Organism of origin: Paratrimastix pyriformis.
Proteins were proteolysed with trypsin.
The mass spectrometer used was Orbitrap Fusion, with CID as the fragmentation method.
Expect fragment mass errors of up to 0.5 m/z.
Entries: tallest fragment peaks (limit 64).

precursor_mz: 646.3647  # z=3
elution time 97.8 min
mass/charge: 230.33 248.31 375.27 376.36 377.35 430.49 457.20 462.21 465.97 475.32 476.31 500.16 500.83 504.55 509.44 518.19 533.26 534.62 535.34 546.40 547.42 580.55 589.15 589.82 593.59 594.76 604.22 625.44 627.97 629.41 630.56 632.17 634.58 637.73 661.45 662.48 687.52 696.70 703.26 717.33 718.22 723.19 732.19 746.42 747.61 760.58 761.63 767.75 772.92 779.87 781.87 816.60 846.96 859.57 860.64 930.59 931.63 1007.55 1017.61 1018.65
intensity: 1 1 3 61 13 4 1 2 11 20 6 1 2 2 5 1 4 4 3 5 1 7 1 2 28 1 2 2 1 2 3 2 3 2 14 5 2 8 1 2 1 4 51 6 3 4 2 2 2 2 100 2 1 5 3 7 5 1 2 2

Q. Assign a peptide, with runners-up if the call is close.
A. (tmt)-AGTSTVLASC(cam)VDAVK(tmt) (0.99)

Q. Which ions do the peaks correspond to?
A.
376.36 y1+
475.32 y2+
661.45 y4+
760.58 y5+
1007.55 y7+
746.42 b6+
859.57 b7+
430.49 b7++
930.59 b8+
465.97 b8++
1017.61 b9+
509.44 b9++
732.19 b13++
781.87 b14++
629.41 b5-H2O+
696.70 y11++ or b12++
377.35 y1+ iso1
476.31 y2+ iso1
662.48 y4+ iso1
747.61 b6+ iso1
761.63 y5+ iso1
860.64 b7+ iso1
931.63 b8+ iso1

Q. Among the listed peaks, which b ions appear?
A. b6, b7, b8, b9, b13 and b14.

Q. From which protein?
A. Auxin transport protein BIG (PAPYR_8636, A0ABQ8UE97), residues 394 to 408.

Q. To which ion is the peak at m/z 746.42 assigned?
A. You are looking at b6+ at m/z 746.42, which corresponds to the first 6 residues (AGTSTV), charge 1+.

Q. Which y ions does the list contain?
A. y1, y2, y4, y5 and y7.